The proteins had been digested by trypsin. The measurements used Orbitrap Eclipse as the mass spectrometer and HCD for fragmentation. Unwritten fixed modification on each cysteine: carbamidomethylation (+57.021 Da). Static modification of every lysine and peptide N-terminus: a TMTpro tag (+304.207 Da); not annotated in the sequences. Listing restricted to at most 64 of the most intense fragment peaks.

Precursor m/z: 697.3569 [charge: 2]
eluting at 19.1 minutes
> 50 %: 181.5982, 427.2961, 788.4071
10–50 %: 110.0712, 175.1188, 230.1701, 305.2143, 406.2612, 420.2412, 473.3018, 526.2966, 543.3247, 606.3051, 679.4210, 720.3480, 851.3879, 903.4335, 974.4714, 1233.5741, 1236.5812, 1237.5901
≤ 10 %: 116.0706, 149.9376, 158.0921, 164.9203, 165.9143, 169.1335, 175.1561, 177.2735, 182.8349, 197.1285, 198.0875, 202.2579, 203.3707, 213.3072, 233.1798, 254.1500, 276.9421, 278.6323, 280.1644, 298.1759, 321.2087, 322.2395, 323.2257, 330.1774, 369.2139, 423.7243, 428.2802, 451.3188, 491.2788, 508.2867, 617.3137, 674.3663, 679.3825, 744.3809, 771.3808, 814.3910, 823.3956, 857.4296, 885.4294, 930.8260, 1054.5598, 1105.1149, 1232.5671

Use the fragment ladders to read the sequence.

The neutral mass is 1392.699 Da for the 2+ precursor at m/z 697.3569.

y ladder as read from the C-terminus, with water plus a proton (19.018) as the base:
y1 175.1188: +156.1010 = R
y? 543.3247: +368.2059 = an unresolved gap
y? 674.3663: +131.0416 = M
y? 788.4071: +114.0408 = N
y? 903.4335: +115.0264 = a gap consistent with D
y? 974.4714: +71.0379 = A
Mass difference, last y ion to MH+: 419.24 = D with the terminal +304.21

b series, read from the N-terminus, beginning at a proton (1.007):
b1 420.2412: +419.2339 = D with the terminal +304.21
b2 491.2788: +71.0376 = A
b3 606.3051: +115.0263 = a gap consistent with D
b4 720.3480: +114.0429 = N
b5 851.3879: +131.0399 = M

These steps get as far as DA[115.0263 Da]NM[368.2059 Da]R, leaving the gaps open.

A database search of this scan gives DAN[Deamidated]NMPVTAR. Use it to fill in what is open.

115.0263 = N[Deamidated] (calculated 115.027)
368.2059 = PVTA (calculated 368.206)
The peptide's calculated mass is 1392.699 Da.

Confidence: very strong
Ion assignments:
  158.09 y(1)-NH3
  175.12 y(1)
  280.16 int PVT-H2O
  298.18 int PVT
  305.21 whole tag
  330.18 y(3)-NH3
  369.21 int PVTA
  420.24 b(1)
  491.28 b(2)
  526.30 y(5)-NH3
  543.32 y(5)
  606.31 b(3)
  674.37 y(6)
  720.35 b(4)
  771.38 y(7)-NH3
  788.41 y(7)
  823.40 a(5)
  851.39 b(5)
  885.43 y(8)-H2O
  903.43 y(8)
  974.47 y(9)